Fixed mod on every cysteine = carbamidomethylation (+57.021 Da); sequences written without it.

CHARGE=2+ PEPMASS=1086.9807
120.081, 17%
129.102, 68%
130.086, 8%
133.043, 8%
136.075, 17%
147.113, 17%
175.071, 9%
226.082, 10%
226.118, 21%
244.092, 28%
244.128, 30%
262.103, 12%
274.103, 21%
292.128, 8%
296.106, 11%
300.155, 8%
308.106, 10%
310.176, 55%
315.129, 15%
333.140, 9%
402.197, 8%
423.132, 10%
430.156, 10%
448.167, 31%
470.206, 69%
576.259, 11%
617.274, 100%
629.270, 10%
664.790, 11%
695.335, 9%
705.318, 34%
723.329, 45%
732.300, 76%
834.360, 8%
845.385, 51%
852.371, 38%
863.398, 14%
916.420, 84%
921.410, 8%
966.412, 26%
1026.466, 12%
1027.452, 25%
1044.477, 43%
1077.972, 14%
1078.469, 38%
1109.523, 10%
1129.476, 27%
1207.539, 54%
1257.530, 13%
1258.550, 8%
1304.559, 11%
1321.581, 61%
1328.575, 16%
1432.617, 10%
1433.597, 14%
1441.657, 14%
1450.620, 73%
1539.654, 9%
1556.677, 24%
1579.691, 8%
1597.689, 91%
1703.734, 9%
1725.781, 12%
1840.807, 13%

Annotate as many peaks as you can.
147.113 y1 +K; 310.176 y2 +Y; 470.206 y3 +C; 617.274 y4 +F; 732.300 y5 +D; 845.385 y6 +L; 916.420 y7 +A; 1044.477 y8 +Q; 1207.539 y9 +Y; 1321.581 y10 +N; 1450.620 y11 +E; 1597.689 y12 +F; 1725.781 y13 +K; 863.398 y13 2+; 1840.807 y14 +D; 175.071 b2 +SS; 262.103 b3 +S; 333.140 b4 +A; 448.167 b5 +D; 576.259 b6 +K; 723.329 b7 +F; 852.371 b8 +E; 966.412 b9 +N; 1129.476 b10 +Y; 1257.530 b11 +Q; 629.270 b11 2+; 1328.575 b12 +A; 664.790 b12 2+; 1441.657 b13 +L; 1556.677 b14 +D; 129.102 y1-H2O; 130.086 y1-NH3; 1026.466 y8-H2O; 1027.452 y8-NH3; 1304.559 y10-NH3; 1432.617 y11-H2O; 1433.597 y11-NH3; 1579.691 y12-H2O; 244.092 b3-H2O; 315.129 b4-H2O; 430.156 b5-H2O; 705.318 b7-H2O; 834.360 b8-H2O; 1539.654 b14-NH3; 695.335 a7; 1077.972 parent-H2O 2+; 1078.469 parent-NH3 2+; 244.128 int. DK; 274.103 int. SAD; 292.128 int. YQ; 300.155 int. ALD; 308.106 int. FC; 402.197 int. SADK; 423.132 int. DFC; 120.081 imm(F); 133.043 imm(C(cam)); 136.075 imm(Y); 1258.550 b11 13C

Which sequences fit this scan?
SSSADKFENYQALDFCYK - high

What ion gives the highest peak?
What appears at m/z 617.274 is y4, namely the last 4 residues (FCYK), charge 1+.

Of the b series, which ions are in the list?
b2, b3, b4, b5, b6, b7, b8, b9, b10, b11, b12, b13 and b14.

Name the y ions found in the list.
y1, y2, y3, y4, y5, y6, y7, y8, y9, y10, y11, y12, y13 and y14.